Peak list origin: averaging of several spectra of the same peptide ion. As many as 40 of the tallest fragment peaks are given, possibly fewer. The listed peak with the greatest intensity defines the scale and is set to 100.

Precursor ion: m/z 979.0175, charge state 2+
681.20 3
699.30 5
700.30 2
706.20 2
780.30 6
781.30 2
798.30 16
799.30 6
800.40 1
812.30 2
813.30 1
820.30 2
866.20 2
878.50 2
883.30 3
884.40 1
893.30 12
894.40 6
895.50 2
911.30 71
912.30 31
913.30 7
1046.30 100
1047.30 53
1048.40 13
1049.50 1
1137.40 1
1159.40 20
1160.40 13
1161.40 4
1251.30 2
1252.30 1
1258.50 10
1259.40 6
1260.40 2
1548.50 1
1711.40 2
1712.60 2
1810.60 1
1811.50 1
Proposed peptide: GAVGLSDVVIPENPEAYVK
Probability: 0.99
Modified residues: none; Molecular formula: C88H141N21O29; Bonds covered: 5 of 18; Residues the ladder does not order: G1-V8, P11-E12, P14-K19
What each peak is: 706.20 y6, 820.30 y7, 1046.30 y9, 1159.40 y10, 1258.50 y11, 699.30 b8, 798.30 b9, 911.30 b10, 681.20 b8-H2O, 893.30 b10-H2O, 883.30 a10, 700.30 b8 13C, 799.30 b9 13C, 894.40 b10-H2O 13C, 912.30 b10 13C, 1047.30 y9 13C, 1160.40 y10 13C, 1259.40 y11 13C

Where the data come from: The sample derives from Rattus norvegicus. Ions fragmented via CID. The fragment scans are low resolution (about ±0.5 m/z).